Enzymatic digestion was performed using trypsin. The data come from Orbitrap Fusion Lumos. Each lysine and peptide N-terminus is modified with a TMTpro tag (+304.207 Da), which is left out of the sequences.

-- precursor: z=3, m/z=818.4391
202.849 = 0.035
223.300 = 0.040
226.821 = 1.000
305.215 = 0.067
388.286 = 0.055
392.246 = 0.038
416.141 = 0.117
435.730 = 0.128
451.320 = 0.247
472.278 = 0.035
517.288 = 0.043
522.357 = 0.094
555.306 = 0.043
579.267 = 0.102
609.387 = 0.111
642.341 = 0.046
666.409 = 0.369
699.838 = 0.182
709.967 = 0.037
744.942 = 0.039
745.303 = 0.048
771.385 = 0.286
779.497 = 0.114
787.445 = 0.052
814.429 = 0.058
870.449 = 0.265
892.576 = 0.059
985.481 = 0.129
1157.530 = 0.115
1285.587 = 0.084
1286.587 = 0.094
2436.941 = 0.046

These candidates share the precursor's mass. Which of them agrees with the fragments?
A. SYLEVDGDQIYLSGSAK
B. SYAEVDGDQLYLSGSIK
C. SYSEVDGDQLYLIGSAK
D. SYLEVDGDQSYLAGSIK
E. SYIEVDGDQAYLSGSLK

C, sequence SYSEVDGDQLYLIGSAK. The b and y ion matches total 6 for A, 3 for B, 14 for C, 5 for D and 3 for E.

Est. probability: 99%
Interpreted peaks: 451.320: y1, 522.357: y2, 609.387: y3, 666.409: y4, 779.497: y5, 892.576: y6, 392.246: b1, 555.306: b2, 642.341: b3, 771.385: b4, 870.449: b5, 985.481: b6, 1157.530: b8, 1285.587: b9, 416.141: int. DGDQ, 305.215: tag ion, 1286.587: b9 isotope